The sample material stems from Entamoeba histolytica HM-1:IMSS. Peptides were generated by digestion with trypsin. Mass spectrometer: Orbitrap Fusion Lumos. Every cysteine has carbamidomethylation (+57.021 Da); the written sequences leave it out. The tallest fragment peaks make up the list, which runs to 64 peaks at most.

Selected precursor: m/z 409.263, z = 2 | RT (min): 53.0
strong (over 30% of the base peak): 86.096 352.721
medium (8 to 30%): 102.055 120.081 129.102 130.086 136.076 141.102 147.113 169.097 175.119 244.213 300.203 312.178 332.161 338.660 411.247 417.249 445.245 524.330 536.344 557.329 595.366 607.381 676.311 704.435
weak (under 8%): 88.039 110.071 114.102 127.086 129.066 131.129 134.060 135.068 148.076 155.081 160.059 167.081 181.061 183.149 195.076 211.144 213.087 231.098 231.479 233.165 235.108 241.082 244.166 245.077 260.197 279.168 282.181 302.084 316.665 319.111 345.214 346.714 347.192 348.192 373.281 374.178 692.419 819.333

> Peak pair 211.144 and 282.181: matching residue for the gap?
A residue mass of 71.037, that of alanine (A), matches the observed gap of 71.037.

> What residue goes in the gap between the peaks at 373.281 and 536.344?
With a residue mass of 163.063, tyrosine (Y) matches the gap of 163.063.

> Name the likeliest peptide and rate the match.
IPAYLIK 99%

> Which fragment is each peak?
86.096 -> imm(L/I), 352.721 -> y6++, 704.435 -> y6, 147.113 -> y1, 445.245 -> b4, 332.161 -> int(PAY), 607.381 -> y5, 129.102 -> y1-H2O, 136.076 -> imm(Y), 130.086 -> y1-NH3, 536.344 -> y4, 417.249 -> a4, 348.192 -> int(AYL), 260.197 -> y2, 183.149 -> a2, 282.181 -> b3, 373.281 -> y3, 211.144 -> b2

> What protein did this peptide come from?
valine--tRNA ligase (EHI_033680, C4M431), residues 524 to 530 (not unique: other genes encoding it, 1).